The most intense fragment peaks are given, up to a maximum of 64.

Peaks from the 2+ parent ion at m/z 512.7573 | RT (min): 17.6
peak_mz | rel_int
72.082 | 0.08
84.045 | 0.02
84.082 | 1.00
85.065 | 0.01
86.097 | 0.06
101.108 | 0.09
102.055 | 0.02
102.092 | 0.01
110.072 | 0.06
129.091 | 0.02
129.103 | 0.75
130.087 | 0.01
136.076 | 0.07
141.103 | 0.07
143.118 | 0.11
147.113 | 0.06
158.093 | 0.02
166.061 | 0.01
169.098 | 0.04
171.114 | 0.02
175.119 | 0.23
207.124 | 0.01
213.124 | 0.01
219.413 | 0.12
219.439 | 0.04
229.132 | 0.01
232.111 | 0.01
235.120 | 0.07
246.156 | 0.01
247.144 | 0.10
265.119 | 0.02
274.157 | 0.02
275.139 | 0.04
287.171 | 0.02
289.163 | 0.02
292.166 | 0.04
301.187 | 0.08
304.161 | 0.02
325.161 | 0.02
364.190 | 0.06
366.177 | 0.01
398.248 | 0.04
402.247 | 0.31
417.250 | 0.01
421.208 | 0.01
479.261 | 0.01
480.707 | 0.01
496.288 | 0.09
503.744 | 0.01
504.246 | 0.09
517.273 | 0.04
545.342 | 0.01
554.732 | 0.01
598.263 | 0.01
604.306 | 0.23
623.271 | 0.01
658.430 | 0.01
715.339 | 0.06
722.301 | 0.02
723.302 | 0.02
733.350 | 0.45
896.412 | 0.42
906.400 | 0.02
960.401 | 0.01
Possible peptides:
1. KYESDGVAR (high, 99%)
PTMs: none | Monoisotopic mass: 1023.4985 Da | Precursor mass error: +1.5 ppm | Matched intensity: 63% | Bond coverage: 7 of 8 | Observed mass: 1023.500 Da | Specificity: one end was not made by the enzyme
Explained peaks: 84.082 imm. K-NH3; 733.350 y7; 896.412 y8; 402.247 y4; 175.119 y1; 604.306 y6; 143.118 int. VA-CO; 101.108 a1; 504.246 prec-NH3^2+; 72.082 imm. V; 136.076 imm. Y; 715.339 y7-H2O; 275.139 b2-NH3; 292.166 b2; 517.273 y5; 158.093 y1-NH3; 84.045 imm. E-H2O; 274.157 b2-H2O; 171.114 int. VA; 102.055 imm. E; 246.156 y2; 421.208 b3; 623.271 b5; 229.132 y2-NH3

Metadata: Organism of origin: Drosophila melanogaster. Sample conditions: material: flight muscle. Peptides were produced with trypsin as the protease. The mass spectrometer used was Q Exactive HF, with HCD as the fragmentation method.